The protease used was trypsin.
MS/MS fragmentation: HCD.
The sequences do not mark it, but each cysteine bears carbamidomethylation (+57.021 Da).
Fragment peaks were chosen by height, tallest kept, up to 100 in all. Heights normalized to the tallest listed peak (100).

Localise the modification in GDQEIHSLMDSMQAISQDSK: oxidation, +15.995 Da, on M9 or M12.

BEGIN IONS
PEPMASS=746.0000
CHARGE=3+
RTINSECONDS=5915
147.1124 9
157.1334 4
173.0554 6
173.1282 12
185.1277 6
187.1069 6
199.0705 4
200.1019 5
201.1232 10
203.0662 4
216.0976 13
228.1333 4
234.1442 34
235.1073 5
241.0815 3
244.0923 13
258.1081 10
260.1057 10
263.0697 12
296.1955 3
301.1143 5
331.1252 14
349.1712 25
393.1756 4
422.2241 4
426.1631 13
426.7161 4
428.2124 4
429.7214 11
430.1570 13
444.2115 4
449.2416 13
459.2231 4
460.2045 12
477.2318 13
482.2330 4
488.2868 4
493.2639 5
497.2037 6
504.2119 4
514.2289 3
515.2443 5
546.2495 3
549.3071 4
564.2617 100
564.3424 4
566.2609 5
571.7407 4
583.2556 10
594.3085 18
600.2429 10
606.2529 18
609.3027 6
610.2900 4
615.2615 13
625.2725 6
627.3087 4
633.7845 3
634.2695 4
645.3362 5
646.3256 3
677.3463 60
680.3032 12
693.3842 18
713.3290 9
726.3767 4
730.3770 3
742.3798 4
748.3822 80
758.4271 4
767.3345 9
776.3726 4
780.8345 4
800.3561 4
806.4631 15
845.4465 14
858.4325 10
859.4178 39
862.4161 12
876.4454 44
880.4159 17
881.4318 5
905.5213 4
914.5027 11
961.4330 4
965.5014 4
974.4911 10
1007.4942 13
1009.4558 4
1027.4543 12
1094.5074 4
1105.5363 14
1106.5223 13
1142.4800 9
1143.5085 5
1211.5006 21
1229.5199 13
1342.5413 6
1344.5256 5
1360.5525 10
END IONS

Site assignment: M9 (GDQEIHSLM[+15.9949]DSMQAISQDSK). M9, not M12, is consistent with b11++ at 615.2615, y9 at 1007.4942 and b11 at 1229.5199.

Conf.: near certain
Matched peaks: 147.1124 -> y1, 157.1334 -> AI-CO internal, 173.0554 -> b2, 173.1282 -> SL-CO internal, 185.1277 -> AI internal, 201.1232 -> SL internal, 203.0662 -> DS internal, 216.0976 -> SQ internal, 234.1442 -> y2, 244.0923 -> DQ internal, 258.1081 -> QE internal, 260.1057 -> MQ internal, 263.0697 -> M[+15.9949]D internal, 301.1143 -> b3, 331.1252 -> SQD internal, 349.1712 -> y3, 429.7214 -> y8-H2O++, 430.1570 -> b4, 444.2115 -> ISQD internal, 459.2231 -> y4-H2O, 460.2045 -> y4-NH3, 477.2318 -> y4, 514.2289 -> b9++, 546.2495 -> y5-H2O, 564.2617 -> y5, 571.7407 -> b10++, 606.2529 -> b11-H2O++, 615.2615 -> b11++, 677.3463 -> y6, 680.3032 -> b6, 730.3770 -> y7-H2O, 748.3822 -> y7, 767.3345 -> b7, 858.4325 -> y8-H2O, 859.4178 -> y8-NH3, 862.4161 -> b8-H2O, 876.4454 -> y8, 880.4159 -> b8, 1007.4942 -> y9, 1009.4558 -> b9-H2O, 1027.4543 -> b9, 1094.5074 -> y10, 1142.4800 -> b10, 1211.5006 -> b11-H2O, 1229.5199 -> b11, 1342.5413 -> b12-H2O, 1360.5525 -> b12
Likely also present: QADGAALVSSGNNM[+15.9949]VLVTATSSK/3 at m/z 746.37, with 200.1019 -> b2, 422.2241 -> y4, 493.2639 -> y5, 594.3085 -> y6, 627.3087 -> b7, 726.3767 -> b8, 806.4631 -> y8